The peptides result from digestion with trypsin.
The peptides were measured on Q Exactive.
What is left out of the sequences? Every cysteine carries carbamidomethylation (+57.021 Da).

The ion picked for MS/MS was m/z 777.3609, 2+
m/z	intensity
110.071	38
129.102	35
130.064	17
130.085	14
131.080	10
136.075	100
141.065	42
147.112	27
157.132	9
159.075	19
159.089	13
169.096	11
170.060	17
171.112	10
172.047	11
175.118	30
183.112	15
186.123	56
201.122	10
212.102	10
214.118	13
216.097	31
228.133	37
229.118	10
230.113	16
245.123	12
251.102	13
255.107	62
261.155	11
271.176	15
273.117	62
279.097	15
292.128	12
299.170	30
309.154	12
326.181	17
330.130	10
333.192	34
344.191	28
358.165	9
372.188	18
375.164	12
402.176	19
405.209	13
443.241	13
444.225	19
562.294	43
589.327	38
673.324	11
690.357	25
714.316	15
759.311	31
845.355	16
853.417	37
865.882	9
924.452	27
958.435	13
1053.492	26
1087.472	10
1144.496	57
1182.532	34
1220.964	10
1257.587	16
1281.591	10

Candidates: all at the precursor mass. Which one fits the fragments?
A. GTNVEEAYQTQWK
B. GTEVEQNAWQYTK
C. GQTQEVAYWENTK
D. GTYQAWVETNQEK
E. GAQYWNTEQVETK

GTNVEEAYQTQWK, listed as A. Count the b and y ions that match: 12 for A, 2 for B, 1 for C, 2 for D and 1 for E.

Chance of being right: 0.99
Ion assignments: 129.102 -> y1-H2O | 130.085 -> y1-NH3 | 131.080 -> a2 | 136.075 -> immonium Y | 141.065 -> b2-H2O | 147.112 -> y1 | 159.075 -> b2 | 159.089 -> immonium W | 186.123 -> int(NV-CO) | 201.122 -> int(VE-CO) | 212.102 -> int(QT-H2O) | 214.118 -> int(NV) | 216.097 -> int(TN) | 229.118 -> int(VE) | 230.113 -> int(QT) | 245.123 -> a3 | 255.107 -> b3-H2O | 273.117 -> b3 | 292.128 -> int(YQ) | 333.192 -> y2 | 344.191 -> a4 | 372.188 -> b4 | 444.225 -> y3-NH3 | 562.294 -> y4 | 673.324 -> y5-NH3 | 690.357 -> y5 | 853.417 -> y6 | 924.452 -> y7 | 1053.492 -> y8 | 1182.532 -> y9 | 1281.591 -> y10